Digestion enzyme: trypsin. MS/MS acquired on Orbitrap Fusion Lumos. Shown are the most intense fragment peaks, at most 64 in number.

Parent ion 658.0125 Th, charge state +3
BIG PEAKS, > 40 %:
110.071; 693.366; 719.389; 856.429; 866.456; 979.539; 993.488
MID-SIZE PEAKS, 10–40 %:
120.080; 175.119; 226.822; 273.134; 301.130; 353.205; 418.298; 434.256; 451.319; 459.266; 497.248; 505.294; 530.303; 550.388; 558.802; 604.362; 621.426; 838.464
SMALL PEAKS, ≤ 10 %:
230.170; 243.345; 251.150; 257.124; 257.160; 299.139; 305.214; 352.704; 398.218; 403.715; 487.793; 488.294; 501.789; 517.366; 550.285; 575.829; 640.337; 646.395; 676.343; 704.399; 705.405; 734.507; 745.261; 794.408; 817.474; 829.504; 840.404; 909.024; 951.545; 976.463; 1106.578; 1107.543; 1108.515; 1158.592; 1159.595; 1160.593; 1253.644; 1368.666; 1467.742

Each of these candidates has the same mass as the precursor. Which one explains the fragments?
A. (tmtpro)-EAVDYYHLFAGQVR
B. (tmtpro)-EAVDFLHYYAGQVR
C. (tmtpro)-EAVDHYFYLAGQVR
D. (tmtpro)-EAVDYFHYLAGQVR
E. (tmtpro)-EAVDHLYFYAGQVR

Candidate B. Number of matched b and y ions: 10 for A, 19 for B, 11 for C, 10 for D and 13 for E.

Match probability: 99%
Annotated peaks: {"imm. H": 110.071, "imm. F": 120.080, "y1": 175.119, "int(LH)": 251.150, "int(AGQ)": 257.124, "y2-NH3": 257.160, "int(HY-CO)": 273.134, "int(HY)": 301.130, "intact tag": 305.214, "int(FLH)": 398.218, "b1": 434.256, "y4": 459.266, "y8^2+": 497.248, "b2": 505.294, "y5": 530.303, "b7^2+": 558.802, "b3": 604.362, "b8^2+": 640.337, "y6-NH3": 676.343, "y6": 693.366, "b4": 719.389, "a5": 838.464, "y7": 856.429, "b5": 866.456, "a6": 951.545, "y8-NH3": 976.463, "b6": 979.539, "y8": 993.488, "y9": 1106.578, "y10": 1253.644, "y11": 1368.666, "y12": 1467.742}